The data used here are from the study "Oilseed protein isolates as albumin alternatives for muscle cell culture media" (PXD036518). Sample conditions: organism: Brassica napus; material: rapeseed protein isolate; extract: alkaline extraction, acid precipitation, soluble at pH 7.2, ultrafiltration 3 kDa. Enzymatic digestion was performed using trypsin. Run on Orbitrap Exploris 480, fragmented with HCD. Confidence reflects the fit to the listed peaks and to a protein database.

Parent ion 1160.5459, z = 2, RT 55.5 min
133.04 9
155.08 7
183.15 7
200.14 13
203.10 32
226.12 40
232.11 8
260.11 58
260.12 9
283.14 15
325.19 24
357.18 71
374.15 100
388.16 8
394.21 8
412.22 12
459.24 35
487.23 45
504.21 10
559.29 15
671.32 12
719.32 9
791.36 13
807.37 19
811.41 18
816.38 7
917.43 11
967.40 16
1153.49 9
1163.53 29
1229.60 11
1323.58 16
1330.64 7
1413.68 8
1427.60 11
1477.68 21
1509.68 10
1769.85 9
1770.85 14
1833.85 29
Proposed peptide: VC[Carbamidomethyl]NIPQVSVC[Carbamidomethyl]PFQK[Carboxymethyl]TM[Oxidation]PGPS
Certainty: 0.75
Other contenders: something else 0.25
Peak identities:
203.10	y_2
260.12	y_3
357.18	y_4
504.21	y_5
791.36	y_7
1163.53	y_10
1323.58	y_11
1509.68	y_13
1833.85	y_16
917.43	y_16^2
260.11	b_2
374.15	b_3
487.23	b_4
811.41	b_7
1769.85	y_16-CH4SO
232.11	a_2
459.24	a_4
155.08	PG internal
226.12	PQ internal
325.19	NIP internal
388.16	C[Carbamidomethyl]NI internal
412.22	PQVS internal
559.29	PFQK[Carboxymethyl] internal
671.32	PQVSVC[Carbamidomethyl] internal
807.37	PFQK[Carboxymethyl]TM[Oxidation] internal
133.04	Imm-C(cam)
1770.85	y_16-CH4SO M+1